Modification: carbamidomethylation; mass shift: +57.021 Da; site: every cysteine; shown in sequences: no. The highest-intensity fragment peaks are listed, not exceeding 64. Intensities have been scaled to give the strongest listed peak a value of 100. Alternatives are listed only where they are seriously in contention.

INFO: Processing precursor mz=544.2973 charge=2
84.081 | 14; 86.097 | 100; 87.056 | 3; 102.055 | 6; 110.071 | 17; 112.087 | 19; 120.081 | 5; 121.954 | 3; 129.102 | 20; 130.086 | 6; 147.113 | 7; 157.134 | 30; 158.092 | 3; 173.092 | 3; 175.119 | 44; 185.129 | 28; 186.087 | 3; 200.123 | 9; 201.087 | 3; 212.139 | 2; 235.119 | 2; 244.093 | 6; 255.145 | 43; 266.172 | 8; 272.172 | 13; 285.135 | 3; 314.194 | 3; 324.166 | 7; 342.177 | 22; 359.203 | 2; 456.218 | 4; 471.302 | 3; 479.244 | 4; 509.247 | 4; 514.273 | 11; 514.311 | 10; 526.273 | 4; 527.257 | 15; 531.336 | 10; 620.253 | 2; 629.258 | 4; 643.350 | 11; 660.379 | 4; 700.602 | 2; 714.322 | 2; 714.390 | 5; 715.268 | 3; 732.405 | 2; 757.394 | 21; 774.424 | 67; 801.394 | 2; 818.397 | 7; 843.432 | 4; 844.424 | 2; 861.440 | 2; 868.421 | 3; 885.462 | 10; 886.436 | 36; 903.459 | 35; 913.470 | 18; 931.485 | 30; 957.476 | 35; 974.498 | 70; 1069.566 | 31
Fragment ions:
175.119	y1 +R
531.336	y4 +SLR
266.172	y4^2
660.379	y5 +E
774.424	y6 +N
903.459	y7 +E
974.498	y8 +A
185.129	b2 +IA
913.470	b8
158.092	y1-17
314.194	y2-17
514.311	y4-17
643.350	y5-17
757.394	y6-17
885.462	y7-18
886.436	y7-17
957.476	y8-17
479.244	y8-17^2
157.134	a2
173.092	int(AE-28)
201.087	int(AE)
244.093	int(EN)
86.097	imm. L/I
87.056	imm. N
102.055	imm. E
112.087	imm. R-17
First choice: IAENESLRR
Estimated confidence: 99%
Formula: C44H78N16O16 | Theoretical neutral mass: 1086.5782 Da | Matched intensity: 65% | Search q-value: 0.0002 | From protein: 2-aminoethylphosphonate--pyruvate transaminase (FUT82_08635, A0A0B7GPP9) | Neutral mass: 1086.580 Da

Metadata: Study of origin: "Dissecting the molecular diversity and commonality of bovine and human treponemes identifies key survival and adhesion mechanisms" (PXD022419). Recorded for this sample: organism: Treponema phagedenis; material: cell pellet. For digestion, trypsin was used. The experiment used Q Exactive as its mass spectrometer.